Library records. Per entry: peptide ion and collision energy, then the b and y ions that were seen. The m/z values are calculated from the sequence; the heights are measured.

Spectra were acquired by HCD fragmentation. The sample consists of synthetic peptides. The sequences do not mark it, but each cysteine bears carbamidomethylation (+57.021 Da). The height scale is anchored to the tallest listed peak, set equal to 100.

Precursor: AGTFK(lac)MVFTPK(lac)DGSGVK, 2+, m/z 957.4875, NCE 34
129.07 1 b2
147.11 5 y1
230.11 13 b3
246.18 2 y2
303.20 5 y3
377.18 4 b4
390.23 5 y4
430.23 2 y8++
447.26 37 y5
562.28 20 y6
577.30 11 b5
708.34 6 b6
762.40 6 y7
807.41 3 b7
859.45 100 y8
954.48 1 b8
960.50 40 y9
1107.57 58 y10
1206.64 35 y11
1337.68 39 y12
1537.79 8 y13

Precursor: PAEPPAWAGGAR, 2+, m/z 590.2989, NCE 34
169.10 49 b2
175.12 9 y1
298.14 28 b3
303.18 1 y3
309.16 1 y6++
360.20 7 y4
393.21 22 y8++
395.19 5 b4
431.24 14 y5
441.73 97 y9++
617.32 17 y6
688.35 13 y7
785.41 54 y8
820.40 2 b8
882.46 100 y9
1011.50 16 y10
1082.54 16 y11

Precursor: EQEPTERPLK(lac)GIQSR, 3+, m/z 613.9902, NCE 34
175.12 25 y1
258.11 10 b2
380.72 2 y6++
387.15 3 b3
390.21 2 y3
560.32 12 y5
563.84 9 y9++
628.36 11 y10++
678.88 22 y11++
727.41 100 y12++
791.93 34 y13++
870.40 2 b7
967.45 2 b8
970.57 9 y8
1080.53 2 b9

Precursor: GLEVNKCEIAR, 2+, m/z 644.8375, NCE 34
171.11 55 b2
175.12 37 y1
246.16 11 y2
300.16 54 b3
359.24 12 y3
388.71 7 y6++
445.73 14 y7++
488.28 12 y4
495.26 18 y8++
559.78 18 y9++
616.33 5 y10++
648.31 62 y5
776.41 37 y6
890.45 100 y7
989.52 48 y8
1118.56 32 y9

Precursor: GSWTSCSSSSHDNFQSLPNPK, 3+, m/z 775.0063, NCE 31
145.06 23 b2
147.11 26 y1
228.13 10 y4++
244.17 98 y2
331.14 19 b3
358.21 7 y3
432.19 19 b4
455.26 100 y4
568.35 22 y5
648.82 8 y11++
655.38 21 y6
679.25 5 b6
692.34 2 y12++
735.85 6 y13++
770.79 3 b14++
779.37 15 y14++
783.44 22 y7
822.88 40 y15++
853.31 1 b8
902.90 17 y16++
930.50 11 y8
946.42 50 y17++
996.94 67 y18++
1044.55 13 y9
1088.95 4 b20++
1089.98 2 y19++
1159.57 15 y10
1296.63 18 y11
1383.67 1 y12
1470.70 1 y13
1557.73 1 y14
1644.76 2 y15

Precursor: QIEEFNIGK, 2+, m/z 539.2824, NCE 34
147.11 64 y1
204.13 100 y2
242.15 11 b2
317.22 41 y3
431.26 24 y4
578.33 37 y5
707.37 35 y6
836.41 67 y7
949.50 9 y8

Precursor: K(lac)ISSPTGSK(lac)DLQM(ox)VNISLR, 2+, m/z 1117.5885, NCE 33
175.12 57 y1
314.21 64 b2
375.24 66 y3
401.24 46 b3
488.32 22 y4
602.36 51 y5
701.43 18 y6
873.96 41 y15++
976.52 23 y8
1089.61 22 y9
1204.64 38 y10
1404.75 100 y11
1548.81 25 y13
1746.91 21 y15

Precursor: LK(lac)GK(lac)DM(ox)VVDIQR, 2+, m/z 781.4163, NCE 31
175.12 51 y1
303.18 33 y2
314.21 70 b2
371.23 20 b3
416.26 37 y3
531.29 45 y4
571.34 10 b4
596.31 2 y9++
624.82 1 y10++
630.36 31 y5
686.37 9 b5
724.87 24 y11++
729.43 14 y6
833.41 3 b6
876.46 20 y7
932.48 5 b7
991.49 39 y8
1031.54 1 b8
1146.57 2 b9
1191.60 5 y9
1248.63 100 y10
1259.66 1 b10

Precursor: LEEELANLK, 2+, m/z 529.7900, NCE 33
147.11 30 y1
243.13 66 b2
260.20 32 y2
279.68 2 y5++
372.18 12 b3
374.24 21 y3
445.28 34 y4
501.22 4 b4
558.36 26 y5
687.40 30 y6
816.45 100 y7
945.49 40 y8

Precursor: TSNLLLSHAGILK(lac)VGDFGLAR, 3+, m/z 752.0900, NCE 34
175.12 48 y1
189.09 5 b2
303.13 11 b3
359.24 6 y3
416.21 6 b4
416.26 8 y4
563.33 43 y5
574.33 5 y10++
678.36 13 y6
735.38 100 y7
763.43 5 y14++
834.45 53 y8
863.49 8 y16++
920.03 6 y17++
994.53 24 b10
1034.56 30 y9
1107.62 27 b11
1147.65 23 y10
1220.70 15 b12
1317.75 15 y12
1388.79 10 y13
1420.82 5 b13

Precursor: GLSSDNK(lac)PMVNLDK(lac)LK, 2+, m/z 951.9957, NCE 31
147.11 7 y1
171.11 9 b2
258.14 9 b3
260.20 8 y2
345.18 2 b4
436.21 1 b8++
460.20 4 b5
460.31 13 y3
516.79 1 y8++
565.32 3 y9++
574.25 6 b6
575.34 11 y4
665.38 6 y10++
688.42 6 y5
722.40 1 y11++
774.36 11 b7
802.47 20 y6
823.43 1 y13++
901.54 7 y7
1032.58 6 y8
1101.52 1 b10
1129.63 100 y9
1215.57 1 b11
1329.74 5 y10
1443.68 1 b13
1443.79 3 y11
1558.81 2 y12
1732.88 1 y14

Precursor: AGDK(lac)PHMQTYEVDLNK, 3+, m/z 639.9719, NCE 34
129.07 59 b2
147.11 78 y1
244.09 21 b3
261.16 100 y2
339.66 7 b6++
374.24 69 y3
444.21 18 b4
469.21 9 b8++
489.27 63 y4
519.74 6 b9++
541.26 6 b5
555.28 5 y9++
588.34 63 y5
601.27 7 b10++
678.32 22 b6
689.33 56 y11++
717.38 70 y6
737.85 83 y12++
809.36 20 b7
837.91 21 y13++
880.44 52 y7
895.42 20 y14++
923.94 40 y15++
937.42 19 b8
981.49 50 y8
1038.47 26 b9
1109.55 25 y9
1240.59 53 y10
1330.57 16 b11
1377.65 12 y11
1474.70 20 y12

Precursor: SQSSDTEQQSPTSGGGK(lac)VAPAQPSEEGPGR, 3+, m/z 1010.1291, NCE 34
175.12 4 y1
216.10 7 b2
386.21 15 y4
515.26 10 y5
562.77 9 y11++
598.29 4 y12++
731.33 6 y7
828.38 70 y8
863.34 5 b8
956.44 9 y9
1027.48 10 y10
1078.43 6 b10
1124.53 100 y11
1195.57 34 y12
1294.64 15 y13

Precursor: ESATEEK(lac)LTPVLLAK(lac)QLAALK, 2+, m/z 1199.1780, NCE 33
147.11 6 y1
217.08 4 b2
260.20 6 y2
288.12 4 b3
331.23 10 y3
389.17 8 b4
402.27 15 y4
515.36 12 y5
518.21 11 b5
643.41 18 y6
647.25 8 b6
843.53 23 y7
847.37 12 b7
914.57 24 y8
960.45 4 b8
1027.65 18 y9
1061.50 3 b9
1140.74 16 y10
1239.80 4 y11
1257.62 1 b11
1336.86 100 y12
1437.90 46 y13
1550.99 21 y14
1751.10 8 y15
1880.15 3 y16